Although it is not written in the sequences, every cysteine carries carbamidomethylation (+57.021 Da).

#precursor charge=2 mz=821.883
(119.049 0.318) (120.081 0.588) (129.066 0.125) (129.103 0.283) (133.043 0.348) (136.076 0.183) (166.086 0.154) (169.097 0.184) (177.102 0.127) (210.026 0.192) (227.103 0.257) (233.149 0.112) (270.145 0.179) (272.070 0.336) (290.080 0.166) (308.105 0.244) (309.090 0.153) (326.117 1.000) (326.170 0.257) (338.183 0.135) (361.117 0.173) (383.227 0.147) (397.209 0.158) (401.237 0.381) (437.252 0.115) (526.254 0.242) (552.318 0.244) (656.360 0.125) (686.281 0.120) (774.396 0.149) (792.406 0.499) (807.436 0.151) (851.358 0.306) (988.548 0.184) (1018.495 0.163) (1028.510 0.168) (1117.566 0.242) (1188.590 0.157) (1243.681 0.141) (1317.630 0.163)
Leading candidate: MKGNFTLPEVAECF (probable, 90%)
Molecular formula: C73H111N17O22S2 | Explained intensity: 50% | Species: Homo sapiens | Observed mass: 1641.751 Da | Specificity: one end was not made by the enzyme
Ion assignments:
326.117,y2
120.081,imm F
792.406,b7
133.043,imm C(cam)
851.358,y7
326.170,int(PEV)
308.105,y2-H2O
1117.566,b10
361.117,int(AEC)
1317.630,b12
1018.495,b9
397.209,int(PEVA)
1188.590,b11
166.086,y1
774.396,b7-H2O
686.281,int(PEVAEC)

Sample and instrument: Origin (species): Homo sapiens. The proteins were cleaved with trypsin.